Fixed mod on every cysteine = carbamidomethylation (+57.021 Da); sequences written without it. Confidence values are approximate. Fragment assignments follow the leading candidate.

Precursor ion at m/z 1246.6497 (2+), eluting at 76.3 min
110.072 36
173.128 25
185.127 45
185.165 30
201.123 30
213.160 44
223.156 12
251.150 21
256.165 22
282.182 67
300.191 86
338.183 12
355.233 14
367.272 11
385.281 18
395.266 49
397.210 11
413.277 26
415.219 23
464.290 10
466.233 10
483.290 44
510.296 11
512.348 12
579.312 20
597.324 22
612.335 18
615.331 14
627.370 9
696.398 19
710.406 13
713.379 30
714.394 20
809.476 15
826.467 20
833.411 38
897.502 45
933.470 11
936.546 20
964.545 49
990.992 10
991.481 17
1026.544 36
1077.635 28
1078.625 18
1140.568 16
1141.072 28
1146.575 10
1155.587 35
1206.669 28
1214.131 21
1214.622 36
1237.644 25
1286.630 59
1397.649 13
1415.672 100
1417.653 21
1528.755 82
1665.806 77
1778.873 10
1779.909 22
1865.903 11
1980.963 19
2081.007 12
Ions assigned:
* 185.127 = y1 +R[+10.0083]
* 256.165 = y2 +A
* 355.233 = y3 +V
* 483.290 = y4 +Q
* 612.335 = y5 +E
* 713.379 = y6 +T
* 826.467 = y7 +L
* 897.502 = y8 +A
* 1026.544 = y9 +E
* 1155.587 = y10 +E
* 1286.630 = y11 +M
* 1415.672 = y12 +E
* 1528.755 = y13 +L
* 1665.806 = y14 +H
* 833.411 = y14(2+)
* 933.470 = y16(2+) +SL
* 1980.963 = y17 +D
* 990.992 = y17(2+)
* 1140.568 = y20(2+) +SIV
* 213.160 = b2 +LV
* 300.191 = b3 +S
* 413.277 = b4 +I
* 512.348 = b5 +V
* 627.370 = b6 +D
* 714.394 = b7 +S
* 964.545 = b9 +LH
* 1077.635 = b10 +L
* 1206.669 = b11 +E
* 1779.909 = b16
* 1397.649 = y12-H2O
* 282.182 = b3-H2O
* 395.266 = b4-H2O
* 696.398 = b7-H2O
* 809.476 = b8-H2O
* 185.165 = a2
* 385.281 = a4
* 936.546 = a9
* 1237.644 = prec-H2O(2+)
* 173.128 = internal-SI-CO
* 201.123 = internal-SI
* 223.156 = internal-LH-CO
* 251.150 = internal-LH
* 338.183 = internal-SLH
* 415.219 = internal-SIVD
* 110.072 = immonium H
* 1141.072 = y20(2+) isotope
Candidate: LVSIVDSLHLEMEEALTEQVAR[+10.0083] (very high, 99%)
Elemental formula: C101[13C]6H180N24[15N]4O37S
Theoretical neutral mass: 2491.2868 Da
Mass error: -0.8 ppm
Cleavages seen: 20 of 21
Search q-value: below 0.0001
Organism: Homo sapiens
Order not shown by the fragments: L1-V2

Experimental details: The sample under study is from Homo sapiens. The study seeks nuclear proteins that bind specifically to nucleosomes carrying H2A lysine 119 monoubiquitination. Immobilised unmodified H2A or H2AK119ub1 mononucleosomes were incubated with SILAC light or heavy 293T nuclear extracts, and the pull-downs were combined and analysed in forward and label-swapped reverse experiments, each in duplicate. SILAC-labelled 293T nuclear extract; pull-down with biotinylated H2A or H2AK119ub1 mononucleosomes on streptavidin beads; light and heavy eluates combined, in-gel digested; nano-LC-MS/MS on Easy nLC 1000 with Q Exactive. Recorded for this sample: strain: HEK293T; material: nuclear extract pull-down; extract: mononucleosome pull-down, in-gel digest; bait: H2AK119ub1 mononucleosome and unmodified H2A mononucleosome mixed. Digested with trypsin. Acquisition: HCD on Q Exactive.